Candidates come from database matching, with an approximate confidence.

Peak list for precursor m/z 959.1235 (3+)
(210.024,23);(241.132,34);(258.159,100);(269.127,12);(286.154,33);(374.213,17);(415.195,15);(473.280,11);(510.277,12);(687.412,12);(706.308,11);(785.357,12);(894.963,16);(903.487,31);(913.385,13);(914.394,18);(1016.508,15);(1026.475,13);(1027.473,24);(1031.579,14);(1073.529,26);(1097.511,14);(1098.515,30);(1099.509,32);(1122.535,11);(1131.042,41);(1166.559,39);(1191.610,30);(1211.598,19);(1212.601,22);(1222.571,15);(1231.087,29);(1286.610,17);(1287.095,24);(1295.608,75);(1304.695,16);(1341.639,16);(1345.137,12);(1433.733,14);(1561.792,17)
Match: WVEEADNNENLQEIC[+57.0215]KSETLVQAR
Probability: 0.99
Modified residues: carbamidomethylation on C15
Monoisotopic mass: 2874.3454 Da
Precursor error: +1.1 ppm
Backbone bonds with an ion: 17 of 23
From protein: POU domain, class 5, transcription factor 1 (Pou5f1, P20263)
Precursor neutral mass: 2874.349 Da
Stretches of unproven order: N8-E9, N10-L11, S17-E18, T19-L20, Q22-R24
Assignments: 258.159 a2, 286.154 b2, 374.213 y3, 415.195 b3, 473.280 y4, 687.412 y6, 894.963 y15 2+, 903.487 y8, 1016.508 y17 2+, 1031.579 y9, 1073.529 y18 2+, 1122.535 y19-NH3 2+, 1131.042 y19 2+, 1166.559 y20 2+, 1191.610 y10, 1222.571 y21-NH3 2+, 1231.087 y21 2+, 1287.095 y22-NH3 2+, 1295.608 y22 2+, 1304.695 y11, 1345.137 y23 2+, 1433.733 y12, 1561.792 y13

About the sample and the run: This sample is of Mus musculus origin. The study asks how the transcription factor E2F6, a PRC1.6 subunit, targets DNA methylation silencing to germline genes in early mouse embryonic development. For the proteomics part, anti-HA immunoprecipitations from nuclear extracts of mouse embryonic stem cells stably expressing 3xHA-E2F6 were compared with immunoprecipitations from untransfected control cells to identify E2F6 interaction partners. Instrument of acquisition: Q Exactive Plus.